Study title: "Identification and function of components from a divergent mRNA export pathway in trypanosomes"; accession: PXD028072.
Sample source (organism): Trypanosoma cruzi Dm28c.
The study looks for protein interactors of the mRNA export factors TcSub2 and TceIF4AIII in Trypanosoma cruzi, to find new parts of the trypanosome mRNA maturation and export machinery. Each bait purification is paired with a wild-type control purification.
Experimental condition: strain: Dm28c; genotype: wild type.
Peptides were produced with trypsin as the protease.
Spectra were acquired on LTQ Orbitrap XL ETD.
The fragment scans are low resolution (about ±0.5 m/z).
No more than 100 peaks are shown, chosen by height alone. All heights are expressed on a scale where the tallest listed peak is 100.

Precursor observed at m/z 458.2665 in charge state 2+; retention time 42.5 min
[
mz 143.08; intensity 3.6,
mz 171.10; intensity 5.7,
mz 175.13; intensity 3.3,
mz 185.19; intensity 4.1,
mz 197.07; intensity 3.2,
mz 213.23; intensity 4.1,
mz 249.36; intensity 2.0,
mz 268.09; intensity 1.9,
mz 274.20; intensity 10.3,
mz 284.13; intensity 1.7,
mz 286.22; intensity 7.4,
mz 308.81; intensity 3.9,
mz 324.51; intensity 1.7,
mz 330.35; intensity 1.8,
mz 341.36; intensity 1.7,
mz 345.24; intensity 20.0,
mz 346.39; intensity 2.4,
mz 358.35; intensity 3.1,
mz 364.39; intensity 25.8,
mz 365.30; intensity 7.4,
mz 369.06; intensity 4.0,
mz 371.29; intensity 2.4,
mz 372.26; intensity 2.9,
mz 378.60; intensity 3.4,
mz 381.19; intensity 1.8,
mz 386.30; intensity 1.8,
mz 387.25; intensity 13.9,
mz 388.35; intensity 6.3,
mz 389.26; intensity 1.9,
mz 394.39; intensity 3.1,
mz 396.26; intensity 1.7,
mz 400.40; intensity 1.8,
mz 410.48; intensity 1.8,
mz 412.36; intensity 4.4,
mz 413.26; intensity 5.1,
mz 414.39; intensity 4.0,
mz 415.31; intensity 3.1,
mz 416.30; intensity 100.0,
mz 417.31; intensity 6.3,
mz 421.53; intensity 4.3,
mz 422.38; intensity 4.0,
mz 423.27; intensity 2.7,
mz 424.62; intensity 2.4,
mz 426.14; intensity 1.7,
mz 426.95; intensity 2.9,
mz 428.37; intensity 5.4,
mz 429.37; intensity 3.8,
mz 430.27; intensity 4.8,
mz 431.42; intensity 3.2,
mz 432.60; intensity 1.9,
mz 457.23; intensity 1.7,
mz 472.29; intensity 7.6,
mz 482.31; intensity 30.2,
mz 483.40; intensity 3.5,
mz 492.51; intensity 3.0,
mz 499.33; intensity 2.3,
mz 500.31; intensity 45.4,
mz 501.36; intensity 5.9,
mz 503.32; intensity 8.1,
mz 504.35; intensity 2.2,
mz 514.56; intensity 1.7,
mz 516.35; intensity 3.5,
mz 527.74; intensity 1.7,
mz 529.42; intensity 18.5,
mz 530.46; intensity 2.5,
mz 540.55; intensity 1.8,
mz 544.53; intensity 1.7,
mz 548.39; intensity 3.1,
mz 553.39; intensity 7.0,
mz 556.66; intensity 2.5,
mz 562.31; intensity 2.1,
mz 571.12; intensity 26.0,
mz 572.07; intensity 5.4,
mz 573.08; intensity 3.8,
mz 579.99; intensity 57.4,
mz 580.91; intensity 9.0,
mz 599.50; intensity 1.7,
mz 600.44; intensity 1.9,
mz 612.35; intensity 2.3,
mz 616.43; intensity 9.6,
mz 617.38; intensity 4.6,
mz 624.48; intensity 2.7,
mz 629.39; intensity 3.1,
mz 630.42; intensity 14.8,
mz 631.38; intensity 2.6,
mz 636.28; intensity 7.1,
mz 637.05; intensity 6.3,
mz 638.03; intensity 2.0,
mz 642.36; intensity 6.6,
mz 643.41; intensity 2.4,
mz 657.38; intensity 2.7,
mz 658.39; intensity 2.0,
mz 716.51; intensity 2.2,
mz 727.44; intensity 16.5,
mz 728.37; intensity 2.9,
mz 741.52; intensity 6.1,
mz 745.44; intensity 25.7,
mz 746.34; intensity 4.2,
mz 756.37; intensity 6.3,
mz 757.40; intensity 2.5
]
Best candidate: GLDTIAAVR, 99%
Theoretical neutral mass: 914.5185 Da
Mass error: -0.1 ppm
Intensity explained: 54%
Backbone bonds with an ion: 7 of 8
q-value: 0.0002
Protein's organism: Trypanosoma cruzi
Identified fragments: 171.10 -> b2; 175.13 -> y1; 274.20 -> y2; 286.22 -> b3; 345.24 -> y3; 364.39 -> y7-H2O^2; 387.25 -> b4; 416.30 -> y4; 417.31 -> y4 M+1; 482.31 -> b5-H2O; 483.40 -> b5-H2O M+1; 500.31 -> b5; 501.36 -> b5 M+1; 529.42 -> y5; 530.46 -> y5 M+1; 553.39 -> b6-H2O; 630.42 -> y6; 631.38 -> y6 M+1; 642.36 -> b7; 643.41 -> b7 M+1; 727.44 -> y7-H2O; 741.52 -> b8; 745.44 -> y7; 746.34 -> y7 M+1